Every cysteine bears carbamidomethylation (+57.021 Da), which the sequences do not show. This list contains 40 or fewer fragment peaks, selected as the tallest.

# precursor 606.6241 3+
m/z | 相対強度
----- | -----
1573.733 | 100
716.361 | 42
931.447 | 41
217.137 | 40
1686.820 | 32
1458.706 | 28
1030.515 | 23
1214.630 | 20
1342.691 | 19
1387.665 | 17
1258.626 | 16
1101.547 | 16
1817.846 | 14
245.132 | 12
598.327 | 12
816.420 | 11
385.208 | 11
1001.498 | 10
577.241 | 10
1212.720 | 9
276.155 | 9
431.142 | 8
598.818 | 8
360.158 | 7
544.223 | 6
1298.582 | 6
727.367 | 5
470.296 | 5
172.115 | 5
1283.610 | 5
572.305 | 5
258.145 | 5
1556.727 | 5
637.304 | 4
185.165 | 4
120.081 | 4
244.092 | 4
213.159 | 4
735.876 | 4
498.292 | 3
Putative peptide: MLDAEDIVN[Deamidated]TARPDEK - 90%
Chemical formula: C75H124N20O30S | Precursor mass error: -0.5 ppm | Precursor neutral mass: 1816.850 Da
Matched peaks:
185.165	int(IV-28)
213.159	int(IV)
217.137	a2
245.132	b2
258.145	y2-18
276.155	y2
360.158	b3
431.142	int(DAED)
572.305	y10^2+
816.420	y7
931.447	y8
1030.515	y9
1258.626	y11
1387.665	y12
1458.706	y13
1573.733	y14
1686.820	y15
1817.846	parent

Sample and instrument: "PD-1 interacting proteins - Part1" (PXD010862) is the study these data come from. The sample originates from Mus musculus. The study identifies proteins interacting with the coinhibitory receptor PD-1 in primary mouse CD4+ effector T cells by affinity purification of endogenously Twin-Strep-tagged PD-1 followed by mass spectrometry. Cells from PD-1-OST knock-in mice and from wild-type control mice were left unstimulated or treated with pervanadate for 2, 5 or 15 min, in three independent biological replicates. Experimental condition: material: CD4+ effector T cells; extract: Strep-Tactin affinity purification of PD-1 complexes. Enzyme: trypsin. Recorded on Orbitrap Fusion Lumos. These are deconvoluted peaks, so an ion of higher charge, the precursor included, can appear at its 1+ m/z.